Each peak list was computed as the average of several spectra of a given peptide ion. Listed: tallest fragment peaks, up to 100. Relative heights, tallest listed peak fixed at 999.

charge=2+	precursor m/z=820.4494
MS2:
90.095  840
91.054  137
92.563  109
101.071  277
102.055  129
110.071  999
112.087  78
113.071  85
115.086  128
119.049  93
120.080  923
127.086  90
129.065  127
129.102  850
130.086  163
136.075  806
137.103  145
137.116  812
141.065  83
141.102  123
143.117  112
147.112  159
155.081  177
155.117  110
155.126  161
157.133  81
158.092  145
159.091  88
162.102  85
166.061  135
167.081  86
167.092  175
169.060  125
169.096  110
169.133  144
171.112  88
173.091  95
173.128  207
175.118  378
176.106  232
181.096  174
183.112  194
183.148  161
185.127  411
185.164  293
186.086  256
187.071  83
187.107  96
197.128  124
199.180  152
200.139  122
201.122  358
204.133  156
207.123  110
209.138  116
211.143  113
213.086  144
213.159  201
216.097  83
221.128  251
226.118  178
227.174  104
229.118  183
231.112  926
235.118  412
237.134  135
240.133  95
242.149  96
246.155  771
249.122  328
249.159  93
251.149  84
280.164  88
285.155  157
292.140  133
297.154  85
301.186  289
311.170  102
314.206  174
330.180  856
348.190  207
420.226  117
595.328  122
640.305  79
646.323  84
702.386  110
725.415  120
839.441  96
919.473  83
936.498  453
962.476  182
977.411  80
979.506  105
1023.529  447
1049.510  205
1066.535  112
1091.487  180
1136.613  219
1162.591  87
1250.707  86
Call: FT[+43.0058]VLISPHVNKDAR
Estimated probability: 99%
Modified residues: carbamylation on T2; Chemical formula: C73H118N22O21; Monoisotopic mass: 1638.8842 Da; Intensity explained: 23%; Bonds covered: 7 of 13; Protein: Small ribosomal subunit protein uS10 (rpsJ, P0A7R5)
Assigned peaks:
mz,ion
110.071,imm H
112.087,imm R-NH3
120.080,imm F
158.092,y1-NH3
175.118,y1
246.155,y2
314.206,internal LIS
420.226,y7^2
702.386,y6
839.441,y7
919.473,y8-NH3
936.498,y8
1023.529,y9
1136.613,y10

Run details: Species: Escherichia coli. MS/MS fragmentation: HCD.